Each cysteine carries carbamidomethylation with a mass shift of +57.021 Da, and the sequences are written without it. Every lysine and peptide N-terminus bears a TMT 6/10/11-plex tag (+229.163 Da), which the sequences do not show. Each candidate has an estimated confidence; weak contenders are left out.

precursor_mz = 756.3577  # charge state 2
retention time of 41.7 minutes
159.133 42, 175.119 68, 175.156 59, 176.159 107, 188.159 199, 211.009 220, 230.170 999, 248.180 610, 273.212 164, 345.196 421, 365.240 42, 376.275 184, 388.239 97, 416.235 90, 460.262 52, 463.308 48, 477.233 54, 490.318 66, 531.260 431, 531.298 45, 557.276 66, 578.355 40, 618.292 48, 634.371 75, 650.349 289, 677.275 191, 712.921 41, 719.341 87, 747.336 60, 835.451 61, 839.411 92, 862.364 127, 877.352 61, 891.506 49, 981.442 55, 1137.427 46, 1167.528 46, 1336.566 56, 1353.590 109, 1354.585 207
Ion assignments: y1 (376.275), y2 (490.318), y3 (650.349), y6 (981.442), b1 (345.196), b2 (416.235), b3 (531.260), b4 (618.292), b5 (747.336), b6 (862.364), a2 (388.239), a5 (719.341), whole tag (230.170)
Top candidate: DAN(deam)SEN(deam)CNK
Confidence in the match: near certain
Alternative assignments: nothing close
Molecular formula: C54[13C]8H100N14[15N]2O25S | Calculated mass: 1510.6975 Da | Matched intensity: 51% | Cleavages seen: 8 of 8 | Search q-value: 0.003 | Order not fixed by the main ion series: none

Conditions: Species: Homo sapiens. Cells treated with JPH203 for 1 day; proteins digested, TMT-labelled, phosphopeptides enriched by immobilized metal affinity chromatography (IMAC) or whole proteome analysed; fractionated; LC-MS/MS on Q Exactive with MS2-based TMT quantitation. Sample conditions: strain: KKU-213; material: biliary tract cancer cells; extract: whole proteome. Proteolytic enzyme: trypsin. Acquisition was done on Q Exactive.